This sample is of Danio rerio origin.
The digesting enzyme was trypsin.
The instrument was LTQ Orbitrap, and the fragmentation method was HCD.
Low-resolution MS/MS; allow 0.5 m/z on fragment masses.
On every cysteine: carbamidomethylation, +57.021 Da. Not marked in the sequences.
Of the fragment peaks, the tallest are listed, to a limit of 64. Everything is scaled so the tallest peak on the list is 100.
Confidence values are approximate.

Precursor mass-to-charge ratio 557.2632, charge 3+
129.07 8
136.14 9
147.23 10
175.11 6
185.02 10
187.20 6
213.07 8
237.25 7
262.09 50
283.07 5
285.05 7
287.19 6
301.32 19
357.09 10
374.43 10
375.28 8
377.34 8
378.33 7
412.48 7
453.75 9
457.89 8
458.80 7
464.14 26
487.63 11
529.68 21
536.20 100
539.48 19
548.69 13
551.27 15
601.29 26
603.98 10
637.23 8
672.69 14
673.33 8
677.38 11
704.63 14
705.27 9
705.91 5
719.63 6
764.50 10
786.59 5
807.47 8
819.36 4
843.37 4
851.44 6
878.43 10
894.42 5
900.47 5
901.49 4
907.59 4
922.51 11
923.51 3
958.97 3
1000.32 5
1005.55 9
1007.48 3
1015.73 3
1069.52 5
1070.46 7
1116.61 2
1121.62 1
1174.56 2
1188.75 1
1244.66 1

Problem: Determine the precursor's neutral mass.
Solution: 1668.768 Da, obtained as 3 × (m/z − 1.00728).

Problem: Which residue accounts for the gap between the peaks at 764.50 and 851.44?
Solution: Subtraction gives 86.94, which matches the residue mass of serine (S) (87.03).

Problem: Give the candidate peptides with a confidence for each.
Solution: SFRPIYSAM(ox)HSDSR (confidence 0.98)

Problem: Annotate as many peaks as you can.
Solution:
262.09,y2
601.29,y5 or b5
464.14,y4
301.32,b5^2+ or y5^2+
551.27,prec-H2O^3+
704.63,b12^2+
922.51,b8
357.09,y9^3+
603.98,b10^2+
764.50,b6
136.14,Imm-Y
453.75,y8^2+
175.11,y1
851.44,b7
819.36,y7
923.51,b8 iso1

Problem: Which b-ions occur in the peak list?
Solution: b6, b7, b8, b10 and b12.

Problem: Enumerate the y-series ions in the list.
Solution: y1, y2, y4, y7, y8 and y9.

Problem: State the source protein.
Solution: Crystallin, beta A1b (cryba1b, Q6DGY4), residues 95 to 108.

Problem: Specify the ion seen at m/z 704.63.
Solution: The identity of the m/z 704.63 peak is b12^2+: the first 12 residues (SFRPIYSAMHSD), charge 2+.